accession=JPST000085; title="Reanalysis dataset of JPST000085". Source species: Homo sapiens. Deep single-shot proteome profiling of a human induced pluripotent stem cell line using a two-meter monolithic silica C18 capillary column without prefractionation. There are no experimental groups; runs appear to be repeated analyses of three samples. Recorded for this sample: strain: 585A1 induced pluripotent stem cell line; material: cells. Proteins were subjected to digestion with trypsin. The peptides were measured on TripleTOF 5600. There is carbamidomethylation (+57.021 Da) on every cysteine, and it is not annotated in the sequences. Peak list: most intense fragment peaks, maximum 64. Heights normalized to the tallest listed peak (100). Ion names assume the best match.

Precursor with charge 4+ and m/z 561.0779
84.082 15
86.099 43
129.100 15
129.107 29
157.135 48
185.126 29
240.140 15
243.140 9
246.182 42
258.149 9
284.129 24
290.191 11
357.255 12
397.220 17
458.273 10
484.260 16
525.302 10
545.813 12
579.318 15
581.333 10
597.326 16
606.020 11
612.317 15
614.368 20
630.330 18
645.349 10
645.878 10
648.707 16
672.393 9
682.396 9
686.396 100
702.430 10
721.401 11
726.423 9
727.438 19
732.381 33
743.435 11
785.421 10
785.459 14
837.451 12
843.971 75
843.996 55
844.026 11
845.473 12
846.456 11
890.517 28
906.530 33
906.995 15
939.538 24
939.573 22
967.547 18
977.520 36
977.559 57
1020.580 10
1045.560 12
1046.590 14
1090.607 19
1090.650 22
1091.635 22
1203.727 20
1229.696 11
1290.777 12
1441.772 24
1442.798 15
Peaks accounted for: 246.182 is y2 +VK; 614.368 is y5 +RPD; 727.438 is y6 +I; 890.517 is y7 +Y; 977.559 is y8 +S; 1090.607 is y9 +L; 545.813 is y9++; 1203.727 is y10 +L; 645.878 is y11++ +S; 702.430 is y12++ +L; 843.971 is y15++ +PGE; 648.707 is y17+++ +EK; 686.396 is y18+++ +L; 185.126 is b2 +AL; 597.326 is y5-NH3; 1020.580 is b10-H2O; 157.135 is a2; 258.149 is int(EK); 84.082 is imm(K-NH3); 86.099 is imm(L/I)
Top hit: ALLEKPGELSLLSYIRPDVK
Confidence in the match: 99%
Mods: none; Molecular formula: C103H173N25O30; Monoisotopic mass: 2240.2780 Da; Error: +2.0 ppm; Matched intensity: 45%; Bond coverage: 12 of 19; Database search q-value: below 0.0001; Protein match: S1 RNA-binding domain-containing protein 1 (SRBD1, Q8N5C6); Organism: Homo sapiens; Precursor neutral mass: 2240.282 Da